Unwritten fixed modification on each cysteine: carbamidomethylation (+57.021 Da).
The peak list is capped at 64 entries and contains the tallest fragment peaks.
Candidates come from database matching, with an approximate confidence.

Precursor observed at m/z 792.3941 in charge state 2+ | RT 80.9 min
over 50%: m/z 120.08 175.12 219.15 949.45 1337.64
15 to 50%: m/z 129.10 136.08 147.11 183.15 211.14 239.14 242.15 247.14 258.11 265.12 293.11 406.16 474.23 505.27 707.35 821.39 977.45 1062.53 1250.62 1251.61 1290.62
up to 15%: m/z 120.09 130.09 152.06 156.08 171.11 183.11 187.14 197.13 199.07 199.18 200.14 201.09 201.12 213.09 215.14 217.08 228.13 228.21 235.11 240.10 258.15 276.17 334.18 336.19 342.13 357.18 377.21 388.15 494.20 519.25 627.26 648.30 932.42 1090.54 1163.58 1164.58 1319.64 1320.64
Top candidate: VFSSTLQNW[+15.9949]QTTR, probability 90%
Modified residues: oxidation on W9; Share of listed intensity explained: 56%; Cleavages seen: 11 of 12; Source protein: Exportin-T (XPOT, O43592); Protein's organism: Homo sapiens; Observed mass: 1582.774 Da
Fragment annotation: 175.12 -> y1 +R, 276.17 -> y2 +T, 377.21 -> y3 +T, 505.27 -> y4 +Q, 707.35 -> y5 +W[+15.9949], 821.39 -> y6 +N, 949.45 -> y7 +Q, 1062.53 -> y8 +L, 1163.58 -> y9 +T, 1250.62 -> y10 +S, 1337.64 -> y11 +S, 247.14 -> b2 +VF, 334.18 -> b3 +S, 932.42 -> y7-NH3, 1319.64 -> y11-H2O, 1290.62 -> b11-H2O, 219.15 -> a2, 187.14 -> internal TL-CO, 197.13 -> internal TL-H2O, 215.14 -> internal TL, 235.11 -> internal FS, 242.15 -> internal LQ, 120.08 -> immonium F, 1164.58 -> y9 13C, 1320.64 -> y11-H2O 13C

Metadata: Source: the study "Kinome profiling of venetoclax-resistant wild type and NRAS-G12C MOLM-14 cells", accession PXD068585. Organism(s): Homo sapiens. Recorded for this sample: strain: MOLM-14; material: cells; genotype: NRAS G12C; extract: multiplexed kinase inhibitor bead enrichment. Cleaved with trypsin. The mass spectrometer used was Q Exactive HF, with HCD as the fragmentation method.